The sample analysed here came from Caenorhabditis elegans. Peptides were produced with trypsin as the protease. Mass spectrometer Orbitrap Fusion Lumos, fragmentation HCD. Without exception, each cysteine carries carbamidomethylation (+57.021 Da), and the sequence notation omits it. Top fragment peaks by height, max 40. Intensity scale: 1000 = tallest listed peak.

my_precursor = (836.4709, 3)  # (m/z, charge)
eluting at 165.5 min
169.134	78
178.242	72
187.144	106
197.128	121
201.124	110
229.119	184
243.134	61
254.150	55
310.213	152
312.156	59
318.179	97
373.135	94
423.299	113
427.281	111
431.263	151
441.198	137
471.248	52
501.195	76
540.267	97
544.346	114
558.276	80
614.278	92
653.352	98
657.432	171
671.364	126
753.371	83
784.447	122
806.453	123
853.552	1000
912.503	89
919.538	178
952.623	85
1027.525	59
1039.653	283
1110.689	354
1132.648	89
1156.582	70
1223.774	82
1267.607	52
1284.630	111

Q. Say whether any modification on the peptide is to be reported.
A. Modifications to report: none.

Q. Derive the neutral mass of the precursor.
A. 2506.391 Da, calculated as (m/z − 1.00728) × 3.

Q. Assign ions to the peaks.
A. y3+ +GNK 318.179, y4+ +L 431.263, y5+ +I 544.346, y6+ +L 657.432, y8+ +PV 853.552, y8++ 427.281, y9+ +V 952.623, y10+ +S 1039.653, y11+ +A 1110.689, y12+ +I 1223.774, b2+ +VE 229.119, b4+ +LE 471.248, b5+ +S 558.276, b6+ +L 671.364, b7+ +L 784.447, b8+ +Q 912.503, b9+ +D 1027.525, b10+ +E 1156.582, b11+ +Q 1284.630, b5-H2O+ 540.267, b6-H2O+ 653.352, b11-NH3+ 1267.607, a2+ 201.124, int. VP-CO 169.134, int. VP 197.128, int. EL 243.134, int. PVL 310.213, int. QDE 373.135, int. PVLI 423.299, int. QDEQ 501.195

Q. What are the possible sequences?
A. VELESLLQDEQIASVPVLILGNK
Assignment confidence: 99%
Alternative assignments: nothing close

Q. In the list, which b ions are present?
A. b2, b4, b5, b6, b7, b8, b9, b10 and b11.